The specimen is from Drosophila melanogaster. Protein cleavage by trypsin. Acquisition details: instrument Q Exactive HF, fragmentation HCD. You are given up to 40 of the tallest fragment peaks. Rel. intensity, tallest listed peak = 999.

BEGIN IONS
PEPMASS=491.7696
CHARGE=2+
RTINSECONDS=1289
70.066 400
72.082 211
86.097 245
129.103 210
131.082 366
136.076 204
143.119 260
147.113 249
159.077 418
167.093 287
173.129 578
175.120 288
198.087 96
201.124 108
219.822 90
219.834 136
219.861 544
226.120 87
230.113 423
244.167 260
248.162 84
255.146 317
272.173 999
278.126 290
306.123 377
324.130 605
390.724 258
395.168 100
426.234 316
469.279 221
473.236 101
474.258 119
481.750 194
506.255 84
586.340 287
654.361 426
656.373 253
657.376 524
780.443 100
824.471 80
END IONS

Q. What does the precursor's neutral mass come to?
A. M = (m/z − 1.00728) × 2 = 981.525 Da.

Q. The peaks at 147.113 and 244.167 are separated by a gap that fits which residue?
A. A residue mass of 97.053, that of proline (P), matches the observed gap of 97.054.

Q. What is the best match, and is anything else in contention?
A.
1. SAAVANPQPK 99%

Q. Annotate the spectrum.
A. P immonium 70.07, V immonium 72.08, y1-H2O 129.10, a2 131.08, y1 147.11, b2 159.08, b3 230.11, y2 244.17, y4 469.28, y6 654.36, y8 824.47

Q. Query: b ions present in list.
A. b2 and b3.

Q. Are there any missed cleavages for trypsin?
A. None.

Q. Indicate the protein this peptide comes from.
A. acetyl-CoA C-acyltransferase (Mtpbeta, O77466), residues 28 to 37.

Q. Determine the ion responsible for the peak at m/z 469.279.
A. m/z 469.279 is labelled y4, which refers to the last 4 residues (PQPK), charge 1+.